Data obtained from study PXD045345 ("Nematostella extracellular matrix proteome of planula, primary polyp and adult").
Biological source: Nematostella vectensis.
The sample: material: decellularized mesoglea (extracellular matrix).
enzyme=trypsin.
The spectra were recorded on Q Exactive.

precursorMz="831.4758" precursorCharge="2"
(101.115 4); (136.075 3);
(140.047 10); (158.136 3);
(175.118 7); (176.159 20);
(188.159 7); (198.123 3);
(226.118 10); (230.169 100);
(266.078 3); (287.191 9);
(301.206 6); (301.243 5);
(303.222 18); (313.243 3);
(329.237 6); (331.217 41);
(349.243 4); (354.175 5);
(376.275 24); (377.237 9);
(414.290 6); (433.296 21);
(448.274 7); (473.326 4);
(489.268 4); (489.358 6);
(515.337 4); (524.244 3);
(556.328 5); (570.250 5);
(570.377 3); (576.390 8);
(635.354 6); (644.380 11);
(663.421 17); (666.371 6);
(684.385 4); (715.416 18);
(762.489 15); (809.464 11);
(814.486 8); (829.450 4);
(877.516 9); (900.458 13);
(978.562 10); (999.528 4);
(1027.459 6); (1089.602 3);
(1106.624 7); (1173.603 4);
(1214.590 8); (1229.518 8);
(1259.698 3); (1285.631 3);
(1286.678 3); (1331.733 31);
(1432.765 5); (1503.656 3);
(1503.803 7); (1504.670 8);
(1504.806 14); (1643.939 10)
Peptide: [TMT6plex]-TPQQTDVSSLK[TMT6plex]
Confidence: 99%
Mods: a TMT 6/10/11-plex tag on the N-terminus and a TMT 6/10/11-plex tag on K11
Calculated monoisotopic mass: 1660.9401 Da
Mass error: -1.9 ppm
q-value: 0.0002
Annotated peaks: 376.275 (y1 +K[TMT6plex]), 489.358 (y2 +L), 576.390 (y3 +S), 663.421 (y4 +S), 762.489 (y5 +V), 877.516 (y6 +D), 978.562 (y7 +T), 1106.624 (y8 +Q), 1331.733 (y10 +PQ), 666.371 (y10 2+), 331.217 (b1 +[TMT6plex]-T), 556.328 (b3 +PQ), 684.385 (b4 +Q), 900.458 (b6 +TD), 999.528 (b7 +V), 1286.678 (b10 +SSL), 1089.602 (y8-NH3), 303.222 (a1), 354.175 (int(PQQ)), 570.250 (int(PQQTD)), 230.169 (intact tag)